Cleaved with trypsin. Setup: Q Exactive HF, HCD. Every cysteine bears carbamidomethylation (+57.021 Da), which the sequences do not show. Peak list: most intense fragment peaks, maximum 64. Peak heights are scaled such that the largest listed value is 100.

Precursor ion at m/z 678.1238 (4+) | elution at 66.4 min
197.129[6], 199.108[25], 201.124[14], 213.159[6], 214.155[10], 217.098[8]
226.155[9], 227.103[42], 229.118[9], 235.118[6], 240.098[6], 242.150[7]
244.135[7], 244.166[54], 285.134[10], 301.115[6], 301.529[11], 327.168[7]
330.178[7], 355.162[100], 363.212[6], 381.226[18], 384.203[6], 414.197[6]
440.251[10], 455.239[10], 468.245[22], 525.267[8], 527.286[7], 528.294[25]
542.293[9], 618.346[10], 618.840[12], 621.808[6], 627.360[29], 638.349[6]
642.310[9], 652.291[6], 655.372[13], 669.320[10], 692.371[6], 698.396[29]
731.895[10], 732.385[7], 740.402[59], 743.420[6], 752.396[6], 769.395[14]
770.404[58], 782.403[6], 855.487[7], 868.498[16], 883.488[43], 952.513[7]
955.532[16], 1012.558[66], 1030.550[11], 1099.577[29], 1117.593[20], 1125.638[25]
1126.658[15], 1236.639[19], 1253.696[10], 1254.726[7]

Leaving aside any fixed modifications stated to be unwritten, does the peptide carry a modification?
None to report.

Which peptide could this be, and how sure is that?
KLGNELDLFSIPEQIGSGLAVFHPK
Confidence: 0.99

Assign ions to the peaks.
- 244.166: y2
- 381.226: y3
- 528.294: y4
- 627.360: y5
- 698.396: y6
- 868.498: y8
- 955.532: y9
- 1012.558: y10
- 1125.638: y11
- 1253.696: y12
- 740.402: y14++
- 542.293: b5
- 655.372: b6
- 770.404: b7
- 883.488: b8
- 1030.550: b9
- 1117.593: b10
- 226.155: y2-H2O
- 363.212: y3-H2O
- 618.346: y12-H2O++
- 618.840: y12-NH3++
- 731.895: y14-NH3++
- 525.267: b5-NH3
- 638.349: b6-NH3
- 752.396: b7-H2O
- 1099.577: b10-H2O
- 199.108: PE-CO internal
- 201.124: SI internal
- 214.155: QI-CO internal
- 227.103: PE internal
- 229.118: LD internal
- 235.118: HP internal
- 242.150: QI internal
- 285.134: FH internal
- 301.115: GNE internal
- 355.162: PEQ internal
- 384.203: VFH internal
- 414.197: LGNE internal
- 455.239: AVFH internal
- 468.245: IPEQ internal

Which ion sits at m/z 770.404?
The annotation at m/z 770.404 is b7, which stands for the first 7 residues (KLGNELD), charge 1+.